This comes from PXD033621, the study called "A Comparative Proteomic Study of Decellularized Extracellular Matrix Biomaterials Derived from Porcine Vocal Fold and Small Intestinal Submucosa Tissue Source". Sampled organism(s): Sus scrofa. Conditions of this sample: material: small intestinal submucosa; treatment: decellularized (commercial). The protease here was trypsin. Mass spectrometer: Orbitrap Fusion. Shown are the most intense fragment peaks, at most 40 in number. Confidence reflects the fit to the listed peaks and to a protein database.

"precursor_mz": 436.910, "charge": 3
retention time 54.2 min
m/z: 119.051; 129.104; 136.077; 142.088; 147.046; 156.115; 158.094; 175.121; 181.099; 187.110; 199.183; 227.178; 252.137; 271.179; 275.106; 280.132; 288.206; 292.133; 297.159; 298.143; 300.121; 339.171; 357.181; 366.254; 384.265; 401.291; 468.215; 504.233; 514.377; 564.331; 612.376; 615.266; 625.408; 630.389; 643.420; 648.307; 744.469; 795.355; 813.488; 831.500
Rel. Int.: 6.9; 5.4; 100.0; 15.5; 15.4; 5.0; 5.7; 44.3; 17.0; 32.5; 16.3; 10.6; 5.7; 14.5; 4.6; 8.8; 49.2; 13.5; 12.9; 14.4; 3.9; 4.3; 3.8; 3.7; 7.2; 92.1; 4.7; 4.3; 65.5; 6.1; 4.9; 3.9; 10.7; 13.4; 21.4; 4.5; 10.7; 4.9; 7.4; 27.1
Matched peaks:
y1	175.121
y2	288.206
y3	401.291
y4	514.377
y5	643.420
y6	744.469
y7	831.500
b2	292.133
b6	795.355
y1-NH3	158.094
y2-NH3	271.179
y3-NH3	384.265
y5-H2O	625.408
y7-H2O	813.488
y9-H2O^2+	564.331
b2-NH3	275.106
b5-H2O	648.307
internal-LL-CO	199.183
internal-LL	227.178
internal-K[Carboxymethyl]STE	504.233
immonium Y	136.077
Best hit: YQK[Carboxymethyl]STELLIR
Confidence: 75%
Next best: nothing close
Precursor neutral mass: 1307.708 Da